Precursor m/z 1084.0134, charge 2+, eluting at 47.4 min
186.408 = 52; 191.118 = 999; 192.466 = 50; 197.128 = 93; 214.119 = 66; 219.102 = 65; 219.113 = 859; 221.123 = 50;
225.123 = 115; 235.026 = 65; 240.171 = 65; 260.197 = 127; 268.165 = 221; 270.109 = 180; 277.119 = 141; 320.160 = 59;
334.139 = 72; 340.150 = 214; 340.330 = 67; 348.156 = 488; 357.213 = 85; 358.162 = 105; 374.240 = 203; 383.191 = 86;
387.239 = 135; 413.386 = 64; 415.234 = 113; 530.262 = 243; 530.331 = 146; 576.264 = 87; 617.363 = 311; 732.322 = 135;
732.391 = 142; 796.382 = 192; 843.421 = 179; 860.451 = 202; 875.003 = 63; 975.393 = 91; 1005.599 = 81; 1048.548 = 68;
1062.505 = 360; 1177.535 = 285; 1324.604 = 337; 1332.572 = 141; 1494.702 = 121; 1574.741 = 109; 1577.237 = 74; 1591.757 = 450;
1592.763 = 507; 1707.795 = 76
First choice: AFELDPGLFDSDQDSGVNIK, 0.99
Chemical formula: C95H143N23O35
Calculated monoisotopic mass: 2166.0117 Da
Precursor mass error: +0.3 ppm
Share of listed intensity explained: 82%
Protein match: Cell division protein FtsZ (ftsZ, Q8KGD8)
Protein's organism: Chlorobaculum tepidum
Measured neutral mass: 2166.012 Da
Order not fixed by the main ion series: A1-F2, L4-D5, G7-L8, S11-D12, G16-V17, I19-K20
Peak annotations:
a2 191.118
internal-VN 214.119
b2 219.113
y2 260.197
internal-PGL 268.165
internal-DPG 270.109
internal-FE 277.119
a3 320.160
internal-ELD-H2O 340.150
b3 348.156
y3-NH3 357.213
internal-ELD 358.162
y3 374.240
internal-LDPG 383.191
internal-PGLF 415.234
internal-PGLFD 530.262
y5 530.331
b5 576.264
y6 617.363
y7 732.391
y15^2 796.382
b8 843.421
y8 860.451
y10 1062.505
y11 1177.535
y12 1324.604
y14 1494.702
y15-NH3 1574.741
y15 1591.757
y15 isotope 1592.763

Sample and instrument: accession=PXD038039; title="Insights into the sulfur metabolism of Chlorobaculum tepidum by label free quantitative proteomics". The origin of the sample is Chlorobaculum tepidum TLS. Conditions of this sample: material: extracellular sulfur globules; time: 40 hours post incubation. The proteins underwent trypsin digestion. The spectra were recorded with HCD fragmentation.